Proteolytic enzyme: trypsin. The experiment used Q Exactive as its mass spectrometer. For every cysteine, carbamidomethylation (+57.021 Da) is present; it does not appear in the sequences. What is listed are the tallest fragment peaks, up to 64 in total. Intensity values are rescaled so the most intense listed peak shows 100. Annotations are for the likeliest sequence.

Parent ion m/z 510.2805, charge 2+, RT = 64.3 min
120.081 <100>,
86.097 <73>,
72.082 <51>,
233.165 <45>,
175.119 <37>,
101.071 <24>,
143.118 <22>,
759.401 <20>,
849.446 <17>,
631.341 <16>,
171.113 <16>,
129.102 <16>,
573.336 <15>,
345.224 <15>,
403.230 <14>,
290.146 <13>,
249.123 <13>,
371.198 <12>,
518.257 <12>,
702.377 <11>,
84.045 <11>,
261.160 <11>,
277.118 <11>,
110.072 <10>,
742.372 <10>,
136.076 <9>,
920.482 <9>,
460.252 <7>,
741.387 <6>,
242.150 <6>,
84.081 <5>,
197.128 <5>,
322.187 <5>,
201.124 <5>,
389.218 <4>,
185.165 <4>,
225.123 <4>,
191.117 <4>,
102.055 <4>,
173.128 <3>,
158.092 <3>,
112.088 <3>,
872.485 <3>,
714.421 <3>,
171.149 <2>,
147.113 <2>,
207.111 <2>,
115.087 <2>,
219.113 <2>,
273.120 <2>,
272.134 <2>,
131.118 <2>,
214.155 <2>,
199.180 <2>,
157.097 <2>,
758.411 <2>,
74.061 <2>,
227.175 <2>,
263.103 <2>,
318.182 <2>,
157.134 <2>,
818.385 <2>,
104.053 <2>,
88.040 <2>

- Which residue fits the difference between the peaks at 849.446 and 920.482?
  gap=71.036; residue=alanine (A); residue mass=71.037

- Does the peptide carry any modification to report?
  No modifications to list.

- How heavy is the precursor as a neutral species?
  1018.546 Da. Working: subtract the proton mass 1.00728 from the m/z, then multiply by 2.

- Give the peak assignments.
  imm. V	72.082
imm. E-18	84.045
imm. L/I	86.097
imm. D	88.040
imm. E	102.055
imm. R-17	112.088
imm. F	120.081
a2	143.118
y1-17	158.092
b2	171.113
y1	175.119
internal AF-28	191.117
internal AF	219.113
internal FE-28	249.123
internal FE	277.118
b3	318.182
y3	345.224
y4	460.252
y5	573.336
y6	702.377
y7	849.446
y8	920.482

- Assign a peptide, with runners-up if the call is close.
  VAFELDGLR - almost certain